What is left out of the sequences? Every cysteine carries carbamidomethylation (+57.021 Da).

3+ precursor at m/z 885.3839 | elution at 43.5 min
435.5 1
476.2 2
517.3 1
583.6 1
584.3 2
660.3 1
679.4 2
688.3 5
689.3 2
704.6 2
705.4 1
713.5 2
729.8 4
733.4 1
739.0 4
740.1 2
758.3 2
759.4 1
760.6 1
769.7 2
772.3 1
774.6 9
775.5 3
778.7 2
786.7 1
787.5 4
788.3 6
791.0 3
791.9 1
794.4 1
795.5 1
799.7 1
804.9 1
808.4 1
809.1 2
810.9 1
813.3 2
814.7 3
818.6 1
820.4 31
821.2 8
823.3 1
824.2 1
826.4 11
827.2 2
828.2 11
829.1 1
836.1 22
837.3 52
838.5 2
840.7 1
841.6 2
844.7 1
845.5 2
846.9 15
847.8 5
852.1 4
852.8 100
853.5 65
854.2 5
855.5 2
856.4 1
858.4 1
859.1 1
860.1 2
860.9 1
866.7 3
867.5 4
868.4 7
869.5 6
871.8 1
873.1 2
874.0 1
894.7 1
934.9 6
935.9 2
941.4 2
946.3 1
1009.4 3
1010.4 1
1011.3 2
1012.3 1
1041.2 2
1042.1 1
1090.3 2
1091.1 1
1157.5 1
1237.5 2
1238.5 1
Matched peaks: 1009.4 (y9), 584.3 (b6), 704.6 (b16^2), 837.3 (y7-H2O), 836.1 (y18-H2O^2), 739.0 (b17-H3PO4^2), 774.6 (b18-H3PO4^2), 934.9 (b21-H3PO4^2), 852.8 (parent-H3PO4^3), 838.5 (y7-H2O M+1), 1010.4 (y9 M+1)
Likeliest peptide: GGALREERPGAAGGGAS(ph)APGS(ph)PDETAR [90%]
Modified residues: phosphorylation on S17 and phosphorylation on S21; Chemical formula: C100H166N36O45P2; Explained intensity: 42%; Cleavages seen: 3 of 26; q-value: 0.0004; From protein: Protocadherin-8 (Pcdh8, Q7TSK3); Location: 782-808; Protein's organism: Mus musculus

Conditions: The sample comes from Mus musculus. The sample: material: hippocampus; time: 9 months of age; extract: TiO2-enriched phosphopeptides. Proteins were proteolysed with trypsin. Spectra from LTQ Orbitrap Elite, fragmentation method CID. Fragments were measured at unit resolution, so match them within 0.5 m/z.